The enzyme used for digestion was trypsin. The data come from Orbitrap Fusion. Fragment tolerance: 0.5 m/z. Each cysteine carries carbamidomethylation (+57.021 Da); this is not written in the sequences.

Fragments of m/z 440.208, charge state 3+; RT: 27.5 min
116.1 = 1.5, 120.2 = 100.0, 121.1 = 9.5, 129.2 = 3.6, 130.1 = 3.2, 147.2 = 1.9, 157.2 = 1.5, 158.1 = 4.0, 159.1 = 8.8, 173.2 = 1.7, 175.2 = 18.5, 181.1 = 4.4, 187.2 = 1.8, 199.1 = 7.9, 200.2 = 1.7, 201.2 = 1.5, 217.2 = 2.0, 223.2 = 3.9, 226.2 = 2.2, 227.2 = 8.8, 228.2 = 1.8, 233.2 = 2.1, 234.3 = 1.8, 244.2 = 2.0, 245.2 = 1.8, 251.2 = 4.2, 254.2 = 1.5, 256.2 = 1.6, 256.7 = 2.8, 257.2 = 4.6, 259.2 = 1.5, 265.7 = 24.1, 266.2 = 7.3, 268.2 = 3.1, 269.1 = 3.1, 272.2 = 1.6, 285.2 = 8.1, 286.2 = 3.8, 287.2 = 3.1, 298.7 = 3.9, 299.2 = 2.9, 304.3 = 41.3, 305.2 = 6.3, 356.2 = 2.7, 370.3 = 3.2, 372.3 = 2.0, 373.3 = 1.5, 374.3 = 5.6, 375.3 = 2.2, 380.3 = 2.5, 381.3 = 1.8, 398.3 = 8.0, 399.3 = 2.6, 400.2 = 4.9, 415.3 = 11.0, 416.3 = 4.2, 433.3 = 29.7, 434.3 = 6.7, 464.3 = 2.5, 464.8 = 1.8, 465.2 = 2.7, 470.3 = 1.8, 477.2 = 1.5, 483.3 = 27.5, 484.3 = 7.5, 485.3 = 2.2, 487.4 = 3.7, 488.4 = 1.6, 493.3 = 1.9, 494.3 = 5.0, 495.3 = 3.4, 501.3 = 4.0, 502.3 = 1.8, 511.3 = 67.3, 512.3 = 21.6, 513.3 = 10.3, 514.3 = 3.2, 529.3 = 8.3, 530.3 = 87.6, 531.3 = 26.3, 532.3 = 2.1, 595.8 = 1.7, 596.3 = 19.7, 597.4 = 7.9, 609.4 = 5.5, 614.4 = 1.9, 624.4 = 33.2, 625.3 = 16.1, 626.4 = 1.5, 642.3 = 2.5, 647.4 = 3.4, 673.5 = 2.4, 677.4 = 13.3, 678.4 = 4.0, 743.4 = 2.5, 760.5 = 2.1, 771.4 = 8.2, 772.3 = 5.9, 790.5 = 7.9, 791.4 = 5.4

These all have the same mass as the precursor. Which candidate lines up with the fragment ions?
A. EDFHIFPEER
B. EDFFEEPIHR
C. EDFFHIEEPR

A fits best. b and y ions with a match: 13 for A, 4 for B and 8 for C.

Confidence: secure
Peak assignments:
  120.2 immonium F
  158.1 y1-17
  175.2 y1
  227.2 b2-18
  304.3 y2
  415.3 y3-18
  433.3 y3
  434.3 y3+i
  464.3 y7(2+)
  511.3 b4-18
  512.3 b4-18+i
  529.3 b4
  530.3 y4
  531.3 y4+i
  624.4 b5-18
  625.3 b5-18+i
  642.3 b5
  677.4 y5
  678.4 y5+i
  771.4 b6-18
  790.5 y6